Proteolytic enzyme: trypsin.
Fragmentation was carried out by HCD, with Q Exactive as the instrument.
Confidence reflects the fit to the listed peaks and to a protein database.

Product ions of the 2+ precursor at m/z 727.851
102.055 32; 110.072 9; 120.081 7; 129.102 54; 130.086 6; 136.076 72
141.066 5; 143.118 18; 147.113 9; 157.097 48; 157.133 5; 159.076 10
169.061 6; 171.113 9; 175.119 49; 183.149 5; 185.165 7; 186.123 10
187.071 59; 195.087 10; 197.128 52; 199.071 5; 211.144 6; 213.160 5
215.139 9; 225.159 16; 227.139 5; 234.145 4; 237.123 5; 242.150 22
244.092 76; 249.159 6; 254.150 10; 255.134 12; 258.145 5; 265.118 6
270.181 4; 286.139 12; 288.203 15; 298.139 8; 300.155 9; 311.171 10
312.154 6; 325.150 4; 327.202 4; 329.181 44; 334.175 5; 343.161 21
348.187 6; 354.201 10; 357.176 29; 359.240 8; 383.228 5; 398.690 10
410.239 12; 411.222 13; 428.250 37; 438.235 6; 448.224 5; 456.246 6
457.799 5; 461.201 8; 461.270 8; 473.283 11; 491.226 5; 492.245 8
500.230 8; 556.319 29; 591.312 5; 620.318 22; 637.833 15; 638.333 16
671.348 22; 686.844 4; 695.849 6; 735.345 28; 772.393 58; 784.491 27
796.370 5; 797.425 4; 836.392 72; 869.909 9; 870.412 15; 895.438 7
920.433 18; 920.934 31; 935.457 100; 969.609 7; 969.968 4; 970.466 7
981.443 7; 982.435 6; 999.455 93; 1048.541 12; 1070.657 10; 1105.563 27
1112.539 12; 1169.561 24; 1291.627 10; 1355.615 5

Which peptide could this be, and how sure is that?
{"VGEGLYTDM[+15.9949]NAIR": "very strong"}

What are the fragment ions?
immonium E (102.055) | a2 (129.102) | immonium Y (136.076) | b2 (157.097) | y1 (175.119) | internal GEG (244.092) | a3 (258.145) | b3 (286.139) | y2 (288.203) | internal EGL (300.155) | b4-H2O (325.150) | internal GLY (334.175) | b4 (343.161) | internal GEGL (357.176) | y3 (359.240) | a5 (428.250) | b5-H2O (438.235) | b5 (456.246) | y4 (473.283) | y8-H2O^2 (491.226) | y8^2 (500.230) | y5-CH4SO (556.319) | y5 (620.318) | y6-CH4SO (671.348) | parent-CH4SO^2 (695.849) | y6 (735.345) | y7-CH4SO (772.393) | y7 (836.392) | y8-CH4SO (935.457) | y8-H2O (981.443) | y8 (999.455) | y9-CH4SO (1048.541) | y10-CH4SO (1105.563) | y9 (1112.539) | y10 (1169.561) | y12-CH4SO (1291.627) | y12 (1355.615)

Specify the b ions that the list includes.
b2, b3, b4 and b5.

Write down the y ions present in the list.
y1, y2, y3, y4, y5, y6, y7, y8, y9, y10 and y12.

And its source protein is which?
Aspartate--ammonia ligase (asnA, A3DBI1, Acetivibrio thermocellus), residues 103 to 115.